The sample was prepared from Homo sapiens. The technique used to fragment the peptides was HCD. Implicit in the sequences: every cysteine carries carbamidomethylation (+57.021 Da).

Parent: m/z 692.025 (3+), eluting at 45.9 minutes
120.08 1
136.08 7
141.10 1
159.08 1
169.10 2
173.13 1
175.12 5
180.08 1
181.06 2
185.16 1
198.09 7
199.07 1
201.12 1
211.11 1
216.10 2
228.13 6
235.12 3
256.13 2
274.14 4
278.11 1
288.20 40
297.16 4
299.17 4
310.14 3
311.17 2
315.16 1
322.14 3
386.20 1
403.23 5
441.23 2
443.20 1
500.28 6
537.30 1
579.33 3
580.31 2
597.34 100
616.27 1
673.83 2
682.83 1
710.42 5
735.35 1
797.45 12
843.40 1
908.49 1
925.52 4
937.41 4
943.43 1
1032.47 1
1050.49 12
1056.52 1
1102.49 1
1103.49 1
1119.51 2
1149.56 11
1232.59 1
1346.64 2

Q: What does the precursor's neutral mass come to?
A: Evaluating 3 × (m/z − 1.00728) gives 2073.053 Da.

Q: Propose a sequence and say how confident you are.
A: TGYIYHSDIVQSLPPDLR (0.99)

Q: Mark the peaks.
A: {"y1": 175.12, "y2": 288.20, "y3": 403.23, "y4": 500.28, "y5": 597.34, "y5^2+": 299.17, "y6": 710.42, "y7": 797.45, "b2": 159.08, "b3": 322.14, "b6": 735.35, "b8": 937.41, "b9": 1050.49, "b10": 1149.56, "b12^2+": 682.83, "y3-17": 386.20, "y5-18": 579.33, "y5-17": 580.31, "y8-17": 908.49, "b9-18": 1032.47, "b12-18": 1346.64, "b12-18^2+": 673.83, "int(SL-28)": 173.13, "int(QS-18)": 198.09, "int(SL)": 201.12, "int(QS)": 216.10, "int(VQ)": 228.13, "int(VQS-18)": 297.16, "int(PPD)": 310.14, "int(VQS)": 315.16, "imm Y": 136.08}

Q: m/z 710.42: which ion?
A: m/z 710.42 is identified as y6, representing the last 6 residues (LPPDLR), charge 1+.